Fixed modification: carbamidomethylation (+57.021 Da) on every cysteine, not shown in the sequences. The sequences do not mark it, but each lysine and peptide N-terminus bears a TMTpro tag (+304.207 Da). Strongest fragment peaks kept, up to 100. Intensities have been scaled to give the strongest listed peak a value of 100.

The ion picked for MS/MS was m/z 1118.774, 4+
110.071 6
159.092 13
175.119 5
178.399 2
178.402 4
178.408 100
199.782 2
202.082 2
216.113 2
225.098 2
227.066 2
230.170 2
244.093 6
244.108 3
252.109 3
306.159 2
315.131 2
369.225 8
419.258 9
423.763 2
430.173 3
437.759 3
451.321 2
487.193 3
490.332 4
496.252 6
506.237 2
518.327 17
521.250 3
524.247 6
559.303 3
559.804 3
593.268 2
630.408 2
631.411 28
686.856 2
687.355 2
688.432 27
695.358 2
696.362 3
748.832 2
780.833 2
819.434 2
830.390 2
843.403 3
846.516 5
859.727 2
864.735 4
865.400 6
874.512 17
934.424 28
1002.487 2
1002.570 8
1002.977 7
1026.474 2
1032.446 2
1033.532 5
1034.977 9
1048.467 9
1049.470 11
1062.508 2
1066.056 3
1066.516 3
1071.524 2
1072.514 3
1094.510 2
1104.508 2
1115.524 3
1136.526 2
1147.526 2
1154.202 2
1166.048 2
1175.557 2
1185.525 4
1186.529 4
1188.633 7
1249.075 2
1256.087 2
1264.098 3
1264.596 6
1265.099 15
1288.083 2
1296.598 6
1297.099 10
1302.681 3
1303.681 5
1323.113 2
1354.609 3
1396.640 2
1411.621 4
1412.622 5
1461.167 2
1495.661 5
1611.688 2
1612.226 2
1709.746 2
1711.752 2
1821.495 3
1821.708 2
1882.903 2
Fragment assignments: {"y1": 175.119, "y2": 306.159, "y5": 521.250, "y9": 934.424, "y10": 1048.467, "y11": 1185.525, "y11++": 593.268, "y13": 1411.621, "b1": 419.258, "b2": 518.327, "b3": 631.411, "b4": 688.432, "b5": 874.512, "b6": 1002.570, "b8": 1188.633, "b9": 1302.681, "a2": 490.332, "a5": 846.516, "QDA internal": 315.131, "WQD internal": 430.173, "GWQD internal": 487.193, "PTTSH internal": 524.247, "imm H": 110.071, "imm W": 159.092, "y10 isotope": 1049.470, "y11 isotope": 1186.529, "b9 isotope": 1303.681, "y13 isotope": 1412.622}
Assignment: NVLGWQDANSTEFDPTTSHPVVVDM(ox)PEHNPGQMGGTMR
Confidence: probable
Modifications: oxidation on M25
Elemental formula: C184[13C]7H292N52[15N]2O64S3
Share of listed intensity explained: 43%
Source protein: CTP synthase 1 (CTPS1, P17812)
Measured neutral mass: 4471.067 Da

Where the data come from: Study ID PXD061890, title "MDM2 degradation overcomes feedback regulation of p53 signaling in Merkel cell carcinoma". Biological source: Homo sapiens. The proteins had been digested by trypsin. Spectra were acquired by HCD fragmentation; the instrument was Orbitrap Fusion Lumos.